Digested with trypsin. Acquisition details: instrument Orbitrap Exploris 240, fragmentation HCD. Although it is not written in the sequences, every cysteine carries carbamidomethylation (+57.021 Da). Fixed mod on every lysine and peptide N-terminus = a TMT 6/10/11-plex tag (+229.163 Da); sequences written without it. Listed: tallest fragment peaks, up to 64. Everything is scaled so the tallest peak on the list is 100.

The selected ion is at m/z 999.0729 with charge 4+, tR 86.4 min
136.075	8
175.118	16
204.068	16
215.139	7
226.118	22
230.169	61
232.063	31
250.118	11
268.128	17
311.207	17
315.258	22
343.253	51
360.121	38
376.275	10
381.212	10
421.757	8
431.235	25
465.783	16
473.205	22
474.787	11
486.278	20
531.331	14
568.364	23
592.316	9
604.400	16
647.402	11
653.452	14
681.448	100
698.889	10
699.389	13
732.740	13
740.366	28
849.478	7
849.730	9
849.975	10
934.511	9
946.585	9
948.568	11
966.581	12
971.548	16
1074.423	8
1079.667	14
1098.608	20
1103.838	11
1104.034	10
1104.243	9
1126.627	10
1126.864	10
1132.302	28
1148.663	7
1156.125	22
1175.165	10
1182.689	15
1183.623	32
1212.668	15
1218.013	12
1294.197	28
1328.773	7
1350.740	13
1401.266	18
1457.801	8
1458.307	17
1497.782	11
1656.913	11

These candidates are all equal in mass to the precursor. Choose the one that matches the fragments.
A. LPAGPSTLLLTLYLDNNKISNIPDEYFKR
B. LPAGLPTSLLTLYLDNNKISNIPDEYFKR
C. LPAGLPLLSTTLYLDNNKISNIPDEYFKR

B, that is, LPAGLPTSLLTLYLDNNKISNIPDEYFKR. Ion types: b and y; matched: 20 for A, 22 for B and 19 for C.

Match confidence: 99%
Assigned peaks:
b5 681.448
intact tag 230.169
b1 343.253
y7 1183.623
y17^2 1294.197
b4 568.364
a1 315.258
y15^2 1156.125
int PAG 226.118
y14^2 1098.608
y5^2 486.278
y19^2 1401.266
y20^2 M+1 1458.307
y5 971.548
y1 175.118
y16^2 1212.668
a5 653.452
b9 1079.667
y14^3 732.740
y18^2 1350.740
b8 966.581
y24^2 1656.913
b8-18 948.568
y10 1497.782
y7^2 592.316
y19^3 934.511
imm(Y) 136.075
y20^2 1457.801
y4^2 421.757
int LT 215.139